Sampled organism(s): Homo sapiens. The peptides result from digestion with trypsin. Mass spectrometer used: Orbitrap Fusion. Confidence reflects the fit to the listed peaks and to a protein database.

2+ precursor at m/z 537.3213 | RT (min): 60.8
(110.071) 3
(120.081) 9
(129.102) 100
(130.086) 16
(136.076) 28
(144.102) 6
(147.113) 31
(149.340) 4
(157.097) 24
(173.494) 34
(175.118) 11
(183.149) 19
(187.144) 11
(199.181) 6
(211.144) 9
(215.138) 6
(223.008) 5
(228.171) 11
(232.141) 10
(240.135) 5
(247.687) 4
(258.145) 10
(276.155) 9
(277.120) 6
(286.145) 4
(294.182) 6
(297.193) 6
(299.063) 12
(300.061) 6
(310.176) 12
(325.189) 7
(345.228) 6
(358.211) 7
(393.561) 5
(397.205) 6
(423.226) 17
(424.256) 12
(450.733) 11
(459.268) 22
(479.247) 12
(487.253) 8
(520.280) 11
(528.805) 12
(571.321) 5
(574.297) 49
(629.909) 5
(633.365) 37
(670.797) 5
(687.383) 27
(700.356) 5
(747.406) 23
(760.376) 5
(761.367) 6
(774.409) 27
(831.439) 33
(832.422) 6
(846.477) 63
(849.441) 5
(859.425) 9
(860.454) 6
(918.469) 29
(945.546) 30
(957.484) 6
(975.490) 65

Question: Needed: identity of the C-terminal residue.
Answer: Lysine, i.e. K.

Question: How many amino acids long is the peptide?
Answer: Number of residues: 9.

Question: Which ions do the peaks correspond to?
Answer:
147.11 → y1 +K
276.16 → y2 +E
423.23 → y3 +F
633.37 → y5 +PL
747.41 → y6 +N
846.48 → y7 +V
945.55 → y8 +V
228.17 → b2 +KV
129.10 → y1-H2O
130.09 → y1-NH3
258.15 → y2-H2O
211.14 → b2-NH3
424.26 → b4-NH3
528.81 → precursor-NH3^2
325.19 → internal NPL
358.21 → internal PLF
120.08 → immonium F

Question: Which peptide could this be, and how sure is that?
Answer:
- KVVNPLFEK [secure]

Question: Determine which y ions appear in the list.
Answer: y1, y2, y3, y5, y6, y7 and y8.

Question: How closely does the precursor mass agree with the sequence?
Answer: The m/z should be 537.3213 in theory, so the error is 0.0 ppm.